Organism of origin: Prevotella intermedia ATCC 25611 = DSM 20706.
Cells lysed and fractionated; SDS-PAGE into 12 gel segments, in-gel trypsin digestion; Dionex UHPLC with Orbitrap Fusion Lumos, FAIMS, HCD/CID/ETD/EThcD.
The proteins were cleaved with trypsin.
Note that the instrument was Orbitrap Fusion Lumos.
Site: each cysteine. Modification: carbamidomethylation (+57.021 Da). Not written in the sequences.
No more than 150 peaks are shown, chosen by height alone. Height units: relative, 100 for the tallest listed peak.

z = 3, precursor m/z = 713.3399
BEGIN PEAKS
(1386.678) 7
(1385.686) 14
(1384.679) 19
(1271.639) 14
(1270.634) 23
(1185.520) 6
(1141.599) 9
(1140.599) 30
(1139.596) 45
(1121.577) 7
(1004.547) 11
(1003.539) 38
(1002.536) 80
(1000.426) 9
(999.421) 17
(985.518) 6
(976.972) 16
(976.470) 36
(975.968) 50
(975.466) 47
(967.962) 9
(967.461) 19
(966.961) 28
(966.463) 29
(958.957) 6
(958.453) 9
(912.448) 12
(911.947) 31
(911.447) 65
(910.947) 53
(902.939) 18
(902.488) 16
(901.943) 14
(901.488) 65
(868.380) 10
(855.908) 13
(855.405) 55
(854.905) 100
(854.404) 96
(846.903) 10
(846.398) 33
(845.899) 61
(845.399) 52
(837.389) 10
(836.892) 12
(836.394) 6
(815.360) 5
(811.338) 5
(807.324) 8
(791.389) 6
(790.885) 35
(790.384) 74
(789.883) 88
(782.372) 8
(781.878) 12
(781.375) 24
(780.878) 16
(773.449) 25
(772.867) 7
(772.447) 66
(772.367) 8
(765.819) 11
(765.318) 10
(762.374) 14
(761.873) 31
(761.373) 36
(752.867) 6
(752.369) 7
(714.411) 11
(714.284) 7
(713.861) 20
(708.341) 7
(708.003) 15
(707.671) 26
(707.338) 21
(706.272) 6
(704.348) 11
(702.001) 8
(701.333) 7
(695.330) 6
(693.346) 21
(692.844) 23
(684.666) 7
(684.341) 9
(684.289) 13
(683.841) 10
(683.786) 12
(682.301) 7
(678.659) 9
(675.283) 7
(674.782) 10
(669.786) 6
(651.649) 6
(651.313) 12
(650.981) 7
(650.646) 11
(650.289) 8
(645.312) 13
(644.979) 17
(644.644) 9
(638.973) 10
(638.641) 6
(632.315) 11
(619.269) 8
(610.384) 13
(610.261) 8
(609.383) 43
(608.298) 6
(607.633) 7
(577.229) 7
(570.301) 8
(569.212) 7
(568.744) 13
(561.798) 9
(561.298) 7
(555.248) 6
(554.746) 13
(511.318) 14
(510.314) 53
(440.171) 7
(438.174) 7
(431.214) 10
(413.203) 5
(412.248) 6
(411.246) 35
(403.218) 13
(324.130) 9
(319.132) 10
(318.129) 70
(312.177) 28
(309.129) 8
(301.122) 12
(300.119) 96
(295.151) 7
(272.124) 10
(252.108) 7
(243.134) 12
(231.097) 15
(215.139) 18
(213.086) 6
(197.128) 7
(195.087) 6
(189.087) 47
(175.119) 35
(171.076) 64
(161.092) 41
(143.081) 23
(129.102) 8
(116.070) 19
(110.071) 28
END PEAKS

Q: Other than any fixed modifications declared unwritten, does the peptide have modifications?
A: No, none.

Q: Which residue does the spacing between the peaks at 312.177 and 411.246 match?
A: The spacing comes out at 99.069. That corresponds to valine (V), residue mass 99.068.

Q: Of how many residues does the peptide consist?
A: It has 18 residues.

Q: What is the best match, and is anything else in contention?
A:
- STEIEGHNMHTEYVVVHR, 99%

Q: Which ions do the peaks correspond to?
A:
| m/z | ion |
|---|---|
| 175.119 | y1 |
| 312.177 | y2 |
| 411.246 | y3 |
| 510.314 | y4 |
| 609.383 | y5 |
| 772.447 | y6 |
| 901.488 | y7 |
| 1002.536 | y8 |
| 1139.596 | y9 |
| 570.301 | y9^2 |
| 1270.634 | y10 |
| 1384.679 | y11 |
| 692.844 | y11^2 |
| 761.373 | y12^2 |
| 789.883 | y13^2 |
| 854.404 | y14^2 |
| 910.947 | y15^2 |
| 607.633 | y15^3 |
| 975.466 | y16^2 |
| 650.646 | y16^3 |
| 189.087 | b2 |
| 318.129 | b3 |
| 431.214 | b4 |
| 868.380 | b8 |
| 999.421 | b9 |
| 568.744 | b10^2 |
| 619.269 | b11^2 |
| 683.786 | b12^2 |
| 765.318 | b13^2 |
| 295.151 | y2-NH3 |
| 985.518 | y8-NH3 |
| 1121.577 | y9-H2O |
| 561.298 | y9-H2O^2 |
| 683.841 | y11-H2O^2 |
| 752.369 | y12-H2O^2 |
| 780.878 | y13-H2O^2 |
| 781.375 | y13-NH3^2 |
| 845.399 | y14-H2O^2 |
| 845.899 | y14-NH3^2 |
| 901.943 | y15-H2O^2 |
| 966.463 | y16-H2O^2 |
| 171.076 | b2-H2O |
| 300.119 | b3-H2O |
| 413.203 | b4-H2O |
| 610.261 | b11-H2O^2 |
| 674.782 | b12-H2O^2 |
| 161.092 | a2 |
| 403.218 | a4 |
| 707.338 | parent-H2O^3 |
| 195.087 | int(GH) |
| 213.086 | int(TE-H2O) |
| 215.139 | int(EI-CO) |
| 231.097 | int(TE) |
| 243.134 | int(EI) |
| 252.108 | int(HN) |
| 309.129 | int(GHN) |
| 324.130 | int(EGH) |
| 438.174 | int(EGHN) |
| 440.171 | int(GHNM) |
| 110.071 | Imm-H |
| 301.122 | b3-H2O isotope |
| 319.132 | b3 isotope |
| 412.248 | y3 isotope |
| 511.318 | y4 isotope |
| 561.798 | y9-H2O^2 isotope |
| 610.384 | y5 isotope |
| 650.981 | y16^3 isotope |
| 651.313 | y16^3 2nd isotope |
| 651.649 | y16^3 3rd isotope |
| 675.283 | b12-H2O^2 isotope |
| 684.289 | b12^2 isotope |
| 684.341 | y11-H2O^2 isotope |
| 693.346 | y11^2 isotope |
| 707.671 | parent-H2O^3 isotope |
| 708.003 | parent-H2O^3 2nd isotope |
| 708.341 | parent-H2O^3 3rd isotope |
| 752.867 | y12-H2O^2 isotope |
| 761.873 | y12^2 isotope |
| 762.374 | y12^2 2nd isotope |
| 765.819 | b13^2 isotope |
| 773.449 | y6 isotope |
| 781.878 | y13-NH3^2 isotope |
| 790.384 | y13^2 isotope |
| 790.885 | y13^2 2nd isotope |
| 791.389 | y13^2 3rd isotope |
| 846.398 | y14-NH3^2 isotope |
| 846.903 | y14-NH3^2 2nd isotope |
| 854.905 | y14^2 isotope |
| 855.405 | y14^2 2nd isotope |
| 855.908 | y14^2 3rd isotope |
| 902.488 | y7 isotope |
| 911.447 | y15^2 isotope |
| 911.947 | y15^2 2nd isotope |
| 912.448 | y15^2 3rd isotope |
| 966.961 | y16-H2O^2 isotope |
| 967.461 | y16-H2O^2 2nd isotope |
| 967.962 | y16-H2O^2 3rd isotope |
| 975.968 | y16^2 isotope |
| 976.470 | y16^2 2nd isotope |
| 976.972 | y16^2 3rd isotope |
| 1000.426 | b9 isotope |
| 1003.539 | y8 isotope |
| 1004.547 | y8 2nd isotope |
| 1140.599 | y9 isotope |
| 1141.599 | y9 2nd isotope |
| 1271.639 | y10 isotope |
| 1385.686 | y11 isotope |